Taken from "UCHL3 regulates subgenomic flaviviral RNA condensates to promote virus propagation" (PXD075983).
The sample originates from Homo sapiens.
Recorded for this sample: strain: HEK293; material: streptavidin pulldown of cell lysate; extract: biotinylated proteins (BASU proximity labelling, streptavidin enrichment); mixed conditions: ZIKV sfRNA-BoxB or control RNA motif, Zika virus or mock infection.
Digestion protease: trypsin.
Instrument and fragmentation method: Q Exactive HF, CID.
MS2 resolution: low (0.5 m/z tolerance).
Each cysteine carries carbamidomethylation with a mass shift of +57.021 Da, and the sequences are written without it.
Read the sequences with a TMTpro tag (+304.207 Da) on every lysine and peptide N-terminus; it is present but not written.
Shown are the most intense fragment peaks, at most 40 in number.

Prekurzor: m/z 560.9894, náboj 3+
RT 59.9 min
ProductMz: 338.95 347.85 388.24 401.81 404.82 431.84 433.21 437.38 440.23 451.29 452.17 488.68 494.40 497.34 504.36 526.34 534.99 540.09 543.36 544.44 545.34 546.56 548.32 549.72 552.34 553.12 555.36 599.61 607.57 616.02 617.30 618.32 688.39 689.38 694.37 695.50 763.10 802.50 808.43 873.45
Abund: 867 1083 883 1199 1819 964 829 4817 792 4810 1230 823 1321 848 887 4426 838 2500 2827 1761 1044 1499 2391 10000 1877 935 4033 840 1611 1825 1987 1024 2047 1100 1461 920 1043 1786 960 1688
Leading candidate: QALANANQDK, probability 0.99
Modified residues: only the fixed ones
Chemical formula: C59[13C]14H123N17[15N]4O23
Bond coverage: 8 of 9
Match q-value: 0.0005
Source protein: Bridge-like lipid transfer protein family member 3A (BLTP3A, Q6BDS2)
Protein positions: 1415-1424
Taxon: Homo sapiens
Observed mass: 1679.946 Da
Order not shown by the fragments: Q8-D9
Interpreted peaks:
y1: 451.29
y3: 694.37
y3^2+: 347.85
y4: 808.43
y4^2+: 404.82
y5^2+: 440.23
y6^2+: 497.34
b1: 433.21
b2: 504.36
b3: 617.30
b4: 688.39
b5: 802.50
b5^2+: 401.81
b6: 873.45
b6^2+: 437.38
b7^2+: 494.40
y2-H2O: 548.32
b9^2+ or y9-H2O^2+: 616.02
y1 isotope: 452.17
b3 isotope: 618.32
b4 isotope: 689.38